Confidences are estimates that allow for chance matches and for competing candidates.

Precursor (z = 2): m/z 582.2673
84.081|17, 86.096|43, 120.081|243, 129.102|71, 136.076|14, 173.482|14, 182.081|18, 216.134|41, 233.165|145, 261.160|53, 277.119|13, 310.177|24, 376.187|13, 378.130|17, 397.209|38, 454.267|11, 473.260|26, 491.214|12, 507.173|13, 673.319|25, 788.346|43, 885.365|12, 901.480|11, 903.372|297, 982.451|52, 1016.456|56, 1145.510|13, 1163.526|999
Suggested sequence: FLDDFESKY
P(correct): 99%
Other contenders: -
Chemical formula: C55H74N10O18; Share of listed intensity explained: 94%; Backbone bonds with an ion: 7 of 8; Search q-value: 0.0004; Source protein: WAS/WASL-interacting protein family member 2 (WIPF2, Q8TF74); Neutral mass: 1162.520 Da
Fragment matches:
imm. K-NH3	84.08
imm. L/I	86.10
imm. F	120.08
imm. Y	136.08
y_1	182.08
internal-SK	216.13
a_2	233.17
b_2	261.16
internal-FE	277.12
y_2	310.18
b_3	376.19
internal-DDF	378.13
y_3	397.21
b_4	491.21
internal-DDFE	507.17
y_5	673.32
y_6	788.35
y_7-H2O	885.37
y_7	903.37
b_8	982.45
y_8	1016.46
prec	1163.53

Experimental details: Origin (species): Homo sapiens. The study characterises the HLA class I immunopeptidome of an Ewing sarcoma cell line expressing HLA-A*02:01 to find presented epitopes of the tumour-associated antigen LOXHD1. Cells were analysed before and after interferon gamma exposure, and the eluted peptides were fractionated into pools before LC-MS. Conditions of this sample: run type: fraction series; strain: SK-N-MC expressing HLA-A*02:01; material: cells; health: Ewing sarcoma; treatment: untreated; extract: HLA class I peptides (bb7.2 immunoprecipitation); fraction: 2. Protease treatment was omitted before the peptides were measured. Acquired on Orbitrap Fusion.